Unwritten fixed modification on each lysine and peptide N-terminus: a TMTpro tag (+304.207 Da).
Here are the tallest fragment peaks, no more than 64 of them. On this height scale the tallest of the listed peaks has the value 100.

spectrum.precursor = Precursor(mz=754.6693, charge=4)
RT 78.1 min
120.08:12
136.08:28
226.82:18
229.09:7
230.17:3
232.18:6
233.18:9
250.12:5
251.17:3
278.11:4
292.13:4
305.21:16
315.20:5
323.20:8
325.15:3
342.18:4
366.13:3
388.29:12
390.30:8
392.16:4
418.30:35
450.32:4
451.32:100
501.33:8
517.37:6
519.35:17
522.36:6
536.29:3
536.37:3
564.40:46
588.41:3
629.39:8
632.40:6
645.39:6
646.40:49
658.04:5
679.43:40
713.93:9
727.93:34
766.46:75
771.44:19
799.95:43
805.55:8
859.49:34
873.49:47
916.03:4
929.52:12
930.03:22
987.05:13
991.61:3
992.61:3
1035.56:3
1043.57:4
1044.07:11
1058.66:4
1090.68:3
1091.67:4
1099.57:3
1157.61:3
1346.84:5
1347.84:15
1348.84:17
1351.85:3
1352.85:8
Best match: ITQPDKYSGFLNNYSDLK (prob. 0.99)
Modifications: only the fixed ones; Elemental formula: C119[13C]21H218N26[15N]6O40; Bonds covered: 15 of 17
Fragment ions: 451.32 -> y1, 564.40 -> y2, 679.43 -> y3, 766.46 -> y4, 929.52 -> y5, 1043.57 -> y6, 1157.61 -> y7, 418.30 -> b1, 519.35 -> b2, 859.49 -> b5, 646.40 -> b6++, 727.93 -> b7++, 771.44 -> b8++, 799.95 -> b9++, 873.49 -> b10++, 930.03 -> b11++, 987.05 -> b12++, 1044.07 -> b13++, 501.33 -> b2-H2O, 629.39 -> b3-H2O, 1035.56 -> b13-NH3++, 390.30 -> a1, 229.09 -> internal NN, 250.12 -> internal NY-CO, 278.11 -> internal NY, 292.13 -> internal SGF, 342.18 -> internal LNN, 366.13 -> internal YSD, 392.16 -> internal NNY, 645.39 -> internal PDK, 120.08 -> F immonium, 136.08 -> Y immonium, 305.21 -> whole tag

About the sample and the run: Proteolysis was carried out with trypsin. For these measurements the instrument was Orbitrap Fusion Lumos.